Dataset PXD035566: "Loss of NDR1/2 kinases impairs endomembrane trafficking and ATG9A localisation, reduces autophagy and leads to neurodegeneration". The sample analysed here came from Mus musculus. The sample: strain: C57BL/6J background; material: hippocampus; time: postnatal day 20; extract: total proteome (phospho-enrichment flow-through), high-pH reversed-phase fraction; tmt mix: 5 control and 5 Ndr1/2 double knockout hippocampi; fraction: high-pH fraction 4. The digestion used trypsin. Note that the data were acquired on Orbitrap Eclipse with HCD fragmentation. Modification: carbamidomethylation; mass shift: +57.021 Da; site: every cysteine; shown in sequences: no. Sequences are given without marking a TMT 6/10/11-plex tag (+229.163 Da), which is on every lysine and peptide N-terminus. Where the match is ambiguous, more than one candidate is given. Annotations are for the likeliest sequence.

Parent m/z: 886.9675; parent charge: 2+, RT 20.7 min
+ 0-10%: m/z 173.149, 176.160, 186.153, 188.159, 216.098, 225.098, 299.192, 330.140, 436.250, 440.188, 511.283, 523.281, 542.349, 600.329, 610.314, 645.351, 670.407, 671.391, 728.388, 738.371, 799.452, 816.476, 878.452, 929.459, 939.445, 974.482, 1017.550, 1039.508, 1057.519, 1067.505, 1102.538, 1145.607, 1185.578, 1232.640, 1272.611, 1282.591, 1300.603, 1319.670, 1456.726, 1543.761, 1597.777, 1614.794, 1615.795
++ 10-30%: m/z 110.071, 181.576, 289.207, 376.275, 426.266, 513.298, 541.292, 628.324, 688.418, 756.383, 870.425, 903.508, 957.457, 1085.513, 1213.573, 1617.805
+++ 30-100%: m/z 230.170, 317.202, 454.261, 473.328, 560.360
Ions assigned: 376.275: y1, 473.328: y2, 560.360: y3, 688.418: y4, 816.476: y5, 903.508: y6, 1017.550: y7, 1145.607: y8, 1232.640: y9, 1319.670: y10, 1456.726: y11, 317.202: b1, 454.261: b2, 541.292: b3, 628.324: b4, 756.383: b5, 870.425: b6, 957.457: b7, 1085.513: b8, 1213.573: b9, 1300.603: b10, 542.349: y3-H2O, 670.407: y4-H2O, 671.391: y4-NH3, 799.452: y5-NH3, 436.250: b2-H2O, 523.281: b3-H2O, 610.314: b4-H2O, 738.371: b5-H2O, 939.445: b7-H2O, 1067.505: b8-H2O, 1282.591: b10-H2O, 289.207: a1, 426.266: a2, 513.298: a3, 600.329: a4, 728.388: a5, 929.459: a7, 1057.519: a8, 1185.578: a9, 1272.611: a10, 878.452: precursor-NH3++, 216.098: internal-SQ, 225.098: internal-HS, 330.140: internal-SQN, 440.188: internal-HSSQ, 110.071: immonium H, 230.170: whole tag
Best hit: SHSSQNSQQSPK
How sure: 99%
Other possibilities: none found
Mods: only the fixed ones | Molecular formula: C67[13C]8H123N21[15N]2O26 | Bond coverage: 11 of 11 | Measured neutral mass: 1771.920 Da